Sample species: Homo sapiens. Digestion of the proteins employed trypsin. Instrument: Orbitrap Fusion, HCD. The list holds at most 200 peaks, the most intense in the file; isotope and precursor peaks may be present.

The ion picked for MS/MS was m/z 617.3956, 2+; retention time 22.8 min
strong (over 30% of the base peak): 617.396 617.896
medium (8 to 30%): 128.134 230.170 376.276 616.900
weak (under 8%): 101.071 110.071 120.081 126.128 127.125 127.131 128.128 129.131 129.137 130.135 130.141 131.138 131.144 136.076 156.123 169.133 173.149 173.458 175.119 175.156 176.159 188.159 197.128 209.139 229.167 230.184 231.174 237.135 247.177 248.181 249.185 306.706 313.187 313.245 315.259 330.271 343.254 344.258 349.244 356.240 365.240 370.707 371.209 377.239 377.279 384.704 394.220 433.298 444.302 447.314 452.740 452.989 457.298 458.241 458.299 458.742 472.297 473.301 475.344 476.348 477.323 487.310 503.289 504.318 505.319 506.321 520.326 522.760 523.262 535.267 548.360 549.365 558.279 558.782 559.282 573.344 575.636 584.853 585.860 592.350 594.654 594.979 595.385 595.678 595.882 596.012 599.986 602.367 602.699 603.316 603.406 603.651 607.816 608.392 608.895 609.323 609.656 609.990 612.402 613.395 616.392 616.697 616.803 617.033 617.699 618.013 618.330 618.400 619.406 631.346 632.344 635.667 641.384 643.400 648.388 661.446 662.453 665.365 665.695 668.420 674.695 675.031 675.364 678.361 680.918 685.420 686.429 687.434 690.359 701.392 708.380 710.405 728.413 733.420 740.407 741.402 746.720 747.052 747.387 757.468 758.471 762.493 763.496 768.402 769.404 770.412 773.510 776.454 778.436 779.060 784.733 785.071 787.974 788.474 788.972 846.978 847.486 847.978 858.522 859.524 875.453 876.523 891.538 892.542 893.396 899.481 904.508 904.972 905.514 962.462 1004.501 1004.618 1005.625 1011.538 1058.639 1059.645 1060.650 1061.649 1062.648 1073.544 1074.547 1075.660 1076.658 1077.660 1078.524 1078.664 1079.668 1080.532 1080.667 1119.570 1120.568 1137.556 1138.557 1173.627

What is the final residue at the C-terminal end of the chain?
That is lysine (K).

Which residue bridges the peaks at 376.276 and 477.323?
A difference of 101.047 is observed; it matches threonine (T), residue mass 101.048.

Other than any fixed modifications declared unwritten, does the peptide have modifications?
Yes, it carries a TMT 6/10/11-plex tag on the N-terminus and a TMT 6/10/11-plex tag on K7.

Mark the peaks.
y1 (376.276), y2 (477.323), y3 (548.360), y4 (661.446), y5 (762.493), y6 (891.538), b1 (343.254), b2 (472.297), b3 (573.344), b4 (686.429), b5 (757.468), b6 (858.522), b4-H2O (668.420), a1 (315.259), a2 (444.302), prec-H2O^2 (608.392), prec^2 (617.396), whole tag (230.170), reporter ion (126.128), reporter ion (127.125), reporter ion (127.131), reporter ion (128.128), reporter ion (128.134), reporter ion (129.131), reporter ion (129.137), reporter ion (130.135), reporter ion (130.141), reporter ion (131.138), reporter ion (131.144), whole tag 13C (231.174), b1 13C (344.258), y1 13C (377.279), b2 13C (473.301), y3 13C (549.365), prec-H2O^2 13C (608.895), prec^2 13C (617.896), prec^2 13C2 (618.400), y4 13C (662.453), b4 13C (687.434), b5 13C (758.471), y5 13C (763.496), b6 13C (859.524), y6 13C (892.542)

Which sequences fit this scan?
(tmt)-LETLATK(tmt) (confidence 99%)

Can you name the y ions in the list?
y1, y2, y3, y4, y5 and y6.

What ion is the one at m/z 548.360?
The annotation at m/z 548.360 is y3, which stands for the last 3 residues (ATK), charge 1+.

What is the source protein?
Cilia- and flagella-associated protein 100 (CFAP100, Q494V2), residues 175 to 181.

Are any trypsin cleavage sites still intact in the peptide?
No missed cleavages.